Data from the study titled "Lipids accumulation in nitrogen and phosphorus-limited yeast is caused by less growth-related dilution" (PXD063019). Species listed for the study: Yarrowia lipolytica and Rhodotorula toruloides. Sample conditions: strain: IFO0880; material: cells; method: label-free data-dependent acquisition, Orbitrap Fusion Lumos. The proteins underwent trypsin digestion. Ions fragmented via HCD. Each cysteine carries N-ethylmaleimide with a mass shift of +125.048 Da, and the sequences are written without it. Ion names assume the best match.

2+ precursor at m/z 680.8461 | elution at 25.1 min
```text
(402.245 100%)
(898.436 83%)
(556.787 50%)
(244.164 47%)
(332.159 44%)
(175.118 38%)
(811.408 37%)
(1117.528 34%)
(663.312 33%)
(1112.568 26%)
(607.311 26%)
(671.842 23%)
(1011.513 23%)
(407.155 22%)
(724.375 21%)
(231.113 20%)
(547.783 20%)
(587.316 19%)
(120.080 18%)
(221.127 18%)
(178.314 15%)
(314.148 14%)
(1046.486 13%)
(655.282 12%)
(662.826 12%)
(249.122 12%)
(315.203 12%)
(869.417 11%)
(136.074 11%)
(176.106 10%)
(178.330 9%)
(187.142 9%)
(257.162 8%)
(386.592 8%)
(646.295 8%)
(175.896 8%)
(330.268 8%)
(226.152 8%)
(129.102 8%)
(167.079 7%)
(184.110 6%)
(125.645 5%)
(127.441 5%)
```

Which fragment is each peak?
120.08 = immonium F, 129.10 = y(1)-18, 221.13 = a(2), 226.15 = y(2)-18, 231.11 = b(2)-18, 244.16 = y(2), 249.12 = b(2), 315.20 = y(3), 332.16 = b(3)-18, 547.78 = y(11)-18^2, 556.79 = y(11)^2, 587.32 = y(6), 607.31 = y(12)^2, 671.84 = p-18^2, 724.38 = y(7), 811.41 = y(8), 898.44 = y(9), 1011.51 = y(10), 1046.49 = b(10), 1112.57 = y(11), 1117.53 = b(11)

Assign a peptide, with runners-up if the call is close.
1. FTTLSSHSANAPK, 99%

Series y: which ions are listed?
y2, y3, y6, y7, y8, y9, y10, y11 and y12.

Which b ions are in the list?
b2, b10 and b11.